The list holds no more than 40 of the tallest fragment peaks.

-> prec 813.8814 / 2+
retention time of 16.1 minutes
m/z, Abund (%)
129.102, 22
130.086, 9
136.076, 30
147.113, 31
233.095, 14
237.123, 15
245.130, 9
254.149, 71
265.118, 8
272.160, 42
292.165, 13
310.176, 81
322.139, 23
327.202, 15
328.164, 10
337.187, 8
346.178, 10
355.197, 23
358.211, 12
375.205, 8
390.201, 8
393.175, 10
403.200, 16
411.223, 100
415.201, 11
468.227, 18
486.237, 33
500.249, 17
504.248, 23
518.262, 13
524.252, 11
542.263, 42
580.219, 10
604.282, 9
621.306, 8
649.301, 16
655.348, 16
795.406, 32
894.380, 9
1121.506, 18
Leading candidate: SAYALGGLGSGIC(+119.00)PNK - low
Assigned peaks:
147.11 y1
136.08 Y immonium
322.14 b3
129.10 y1-H2O
1121.51 y11
358.21 y3
580.22 y4
393.18 b4
894.38 y8
130.09 y1-NH3

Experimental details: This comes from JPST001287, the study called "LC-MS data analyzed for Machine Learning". Organism(s): Mus musculus. Method study using machine learning to classify true peptide chromatographic peaks versus noise in LC-MS/MS data. Tryptic digests of a single mouse liver were analysed unlabelled for algorithm training and evaluation, and as a 1:1 mixture of light and heavy dimethyl-labelled peptides for a quantitative test. The sample: strain: C57BL/6; material: liver; health: healthy adult male; extract: tryptic and Lys-C peptides. Proteolysis: trypsin. Acquisition was done on Q Exactive.